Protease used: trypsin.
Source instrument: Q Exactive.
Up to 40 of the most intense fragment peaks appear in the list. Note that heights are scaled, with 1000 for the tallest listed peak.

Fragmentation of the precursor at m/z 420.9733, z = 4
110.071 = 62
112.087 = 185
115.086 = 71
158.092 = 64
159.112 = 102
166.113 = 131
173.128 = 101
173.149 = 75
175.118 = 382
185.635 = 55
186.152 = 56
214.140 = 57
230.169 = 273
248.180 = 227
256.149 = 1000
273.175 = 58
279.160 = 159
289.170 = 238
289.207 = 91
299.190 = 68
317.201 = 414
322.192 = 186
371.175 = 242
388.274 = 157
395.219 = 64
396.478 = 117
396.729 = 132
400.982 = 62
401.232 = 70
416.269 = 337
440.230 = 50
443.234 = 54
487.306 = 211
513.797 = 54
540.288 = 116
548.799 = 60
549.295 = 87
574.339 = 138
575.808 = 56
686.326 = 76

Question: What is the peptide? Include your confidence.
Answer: [TMT6plex]-SVASLNRS[Phospho]PERR
Est. probability: 98%

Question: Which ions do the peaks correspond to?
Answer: 175.12 = y1, 166.11 = y2^2, 279.16 = y4^2, 317.20 = b1, 416.27 = b2, 487.31 = b3, 574.34 = b4, 158.09 = y1-17, 443.23 = y3-17, 540.29 = y4-17, 548.80 = y9-98^2, 513.80 = b8-98^2, 289.21 = a1, 388.27 = a2, 396.48 = prec-98^4, 112.09 = imm. R-17, 230.17 = tag ion, 396.73 = prec-98^4 iso1